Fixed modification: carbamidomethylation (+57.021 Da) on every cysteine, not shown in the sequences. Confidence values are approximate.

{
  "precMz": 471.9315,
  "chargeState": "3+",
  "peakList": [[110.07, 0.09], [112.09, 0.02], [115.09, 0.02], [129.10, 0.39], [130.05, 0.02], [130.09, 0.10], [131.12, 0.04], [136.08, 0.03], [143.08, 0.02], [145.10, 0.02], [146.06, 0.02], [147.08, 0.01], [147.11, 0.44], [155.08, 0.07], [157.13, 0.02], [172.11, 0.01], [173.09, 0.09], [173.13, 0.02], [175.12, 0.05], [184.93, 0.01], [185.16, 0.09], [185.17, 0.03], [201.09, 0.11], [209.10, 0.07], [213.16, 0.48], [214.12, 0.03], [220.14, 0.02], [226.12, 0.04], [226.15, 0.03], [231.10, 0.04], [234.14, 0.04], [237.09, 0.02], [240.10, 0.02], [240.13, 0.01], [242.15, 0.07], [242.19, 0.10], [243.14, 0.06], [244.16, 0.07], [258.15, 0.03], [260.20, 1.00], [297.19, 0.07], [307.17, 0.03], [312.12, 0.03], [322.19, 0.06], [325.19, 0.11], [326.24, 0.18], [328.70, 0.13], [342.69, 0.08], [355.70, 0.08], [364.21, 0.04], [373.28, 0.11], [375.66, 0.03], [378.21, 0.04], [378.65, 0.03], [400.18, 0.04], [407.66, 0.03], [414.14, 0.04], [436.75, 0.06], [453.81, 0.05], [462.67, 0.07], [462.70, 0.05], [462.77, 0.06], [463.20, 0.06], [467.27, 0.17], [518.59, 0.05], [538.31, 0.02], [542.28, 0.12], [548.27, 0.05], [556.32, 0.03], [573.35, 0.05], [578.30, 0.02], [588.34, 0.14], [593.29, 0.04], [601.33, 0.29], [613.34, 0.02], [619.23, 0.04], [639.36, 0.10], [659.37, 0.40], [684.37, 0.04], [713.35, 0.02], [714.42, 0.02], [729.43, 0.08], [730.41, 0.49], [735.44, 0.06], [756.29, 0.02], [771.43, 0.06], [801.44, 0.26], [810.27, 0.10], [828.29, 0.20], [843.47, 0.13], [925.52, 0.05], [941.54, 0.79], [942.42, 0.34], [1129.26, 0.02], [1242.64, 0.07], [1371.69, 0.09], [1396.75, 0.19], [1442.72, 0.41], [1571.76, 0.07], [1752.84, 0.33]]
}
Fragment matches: y1 at 147.11, y2 at 260.20, y5 at 588.34, y6 at 659.37, y7 at 730.41, y8 at 801.44, b4++ at 243.14, b5 at 613.34, b5++ at 307.17, b6 at 684.37, b6++ at 342.69, b7++ at 378.21, b10++ at 542.28, y1-H2O at 129.10, y1-NH3 at 130.09, y2-H2O at 242.19, b4-H2O at 467.27, b4-H2O++ at 234.14, internal AAA at 214.12, internal AEQA at 400.18, imm(R-NH3) at 112.09
Shortlist:
* RKAEQAAAEQALK: 99%
Chemical formula: C59H104N20O20 | Calculated monoisotopic mass: 1412.7736 Da | Precursor mass error: -0.6 ppm | Matched intensity: 37% | Order not fixed by the main ion series: R1-E4, E9-Q10

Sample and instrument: The protease used was trypsin. Instrument of acquisition: Orbitrap Fusion Lumos. Peaks come from MaxQuant's processed lists, in which most multiply charged fragments are given as 1+.